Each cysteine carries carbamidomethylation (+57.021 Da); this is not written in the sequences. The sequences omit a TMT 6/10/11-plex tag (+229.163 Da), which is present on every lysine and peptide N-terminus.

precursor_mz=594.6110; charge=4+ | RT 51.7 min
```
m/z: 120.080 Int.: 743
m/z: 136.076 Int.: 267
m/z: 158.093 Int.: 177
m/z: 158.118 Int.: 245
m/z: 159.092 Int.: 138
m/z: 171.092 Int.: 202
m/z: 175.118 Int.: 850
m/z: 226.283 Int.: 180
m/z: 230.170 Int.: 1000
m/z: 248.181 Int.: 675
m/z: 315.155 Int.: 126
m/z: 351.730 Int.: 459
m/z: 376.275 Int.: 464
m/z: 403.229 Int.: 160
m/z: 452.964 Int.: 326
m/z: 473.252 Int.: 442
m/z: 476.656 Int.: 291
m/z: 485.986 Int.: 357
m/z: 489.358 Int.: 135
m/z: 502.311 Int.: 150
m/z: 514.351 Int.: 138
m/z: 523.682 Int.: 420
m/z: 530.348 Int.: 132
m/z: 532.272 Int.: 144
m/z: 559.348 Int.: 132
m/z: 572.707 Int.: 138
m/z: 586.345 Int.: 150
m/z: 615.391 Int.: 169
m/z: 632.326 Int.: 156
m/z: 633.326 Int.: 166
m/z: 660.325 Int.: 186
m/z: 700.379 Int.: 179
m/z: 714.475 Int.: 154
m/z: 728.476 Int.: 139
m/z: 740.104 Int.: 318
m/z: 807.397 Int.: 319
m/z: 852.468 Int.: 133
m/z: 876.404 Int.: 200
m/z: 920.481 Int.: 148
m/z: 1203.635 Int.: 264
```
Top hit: KDLKPSVLFQELDR (confidence 99%)
Modified residues: only the fixed ones | Elemental formula: C100[13C]12H186N23[15N]3O29 | Explained intensity: 54% | Protein: Ubiquitin-protein ligase E3B (UBE3B, Q7Z3V4) | Protein's organism: Homo sapiens | Neutral mass: 2374.415 Da
Ion assignments: 175.118 y1 | 403.229 y3 | 532.272 y4 | 660.325 y5 | 807.397 y6 | 920.481 y7 | 1203.635 y10 | 351.730 b2++ | 452.964 b6+++ | 728.476 b7++ | 485.986 b7+++ | 523.682 b8+++ | 572.707 b9+++ | 615.391 b10+++ | 158.093 y1-NH3 | 120.080 F immonium | 230.170 whole tag

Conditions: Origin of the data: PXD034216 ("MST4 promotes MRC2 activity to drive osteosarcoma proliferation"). The sample was prepared from Homo sapiens. Sample conditions: strain: SaOS-2; material: osteosarcoma cells; tmt mix: MST4 overexpression and empty vector control, three replicates each. The proteins were cleaved with trypsin. The measurements used Orbitrap Fusion as the mass spectrometer and HCD for fragmentation.